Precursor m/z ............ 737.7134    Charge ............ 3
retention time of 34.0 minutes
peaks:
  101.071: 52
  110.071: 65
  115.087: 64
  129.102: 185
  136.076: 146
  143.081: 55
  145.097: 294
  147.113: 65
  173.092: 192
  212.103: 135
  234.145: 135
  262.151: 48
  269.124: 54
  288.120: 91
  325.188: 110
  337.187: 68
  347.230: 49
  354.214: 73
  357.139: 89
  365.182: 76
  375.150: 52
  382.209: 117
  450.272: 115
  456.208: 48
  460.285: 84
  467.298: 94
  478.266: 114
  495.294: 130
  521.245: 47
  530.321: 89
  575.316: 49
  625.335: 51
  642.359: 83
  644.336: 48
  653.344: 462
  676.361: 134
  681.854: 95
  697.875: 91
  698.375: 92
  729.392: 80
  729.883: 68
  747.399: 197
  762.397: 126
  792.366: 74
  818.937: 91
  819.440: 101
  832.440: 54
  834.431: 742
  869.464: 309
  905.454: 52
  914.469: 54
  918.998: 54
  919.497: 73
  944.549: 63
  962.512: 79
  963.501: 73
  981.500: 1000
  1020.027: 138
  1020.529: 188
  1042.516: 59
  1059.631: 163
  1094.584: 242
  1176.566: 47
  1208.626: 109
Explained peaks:
101.071	imm. Q
129.102	y1-H2O
136.076	imm. Y
145.097	a2
147.113	y1
173.092	b2
234.145	y2
288.120	b3
347.230	y3
357.139	b4-H2O
375.150	b4
456.208	b5-H2O
530.321	y9++
697.875	y12++
698.375	y12++ isotope
762.397	y13++
818.937	y14++
819.440	y14++ isotope
869.464	y15++
918.998	y16++
919.497	y16++ isotope
962.512	y17++
1020.027	y18++
1020.529	y18++ isotope
1059.631	y9
Proposed peptide: TADSVTLEGYDPARQLFISK
How sure: 0.99
Bonds covered: 11 of 19
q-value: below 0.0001
Observed mass: 2210.118 Da
Probably mixed in: LGPNLFSATDVVSR, charge 2, m/z 738.40; its peaks: y2 262.151, b4 382.209, y4 460.285, b5 495.294, y5 575.316, b6 642.359, y6 676.361, b7 729.392, y7 747.399, y8 834.431, y9 981.500, y10 1094.584, y11 1208.626

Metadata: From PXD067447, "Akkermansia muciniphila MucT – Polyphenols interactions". The sample originates from Akkermansia muciniphila ATCC BAA-835. Sample conditions: strain: MucT (ATCC BAA-835); material: cells; medium: basal medium; treatment: vehicle control; time: 12 h. The protease here was trypsin. Note that the data were acquired on Orbitrap Exploris 480 with HCD fragmentation.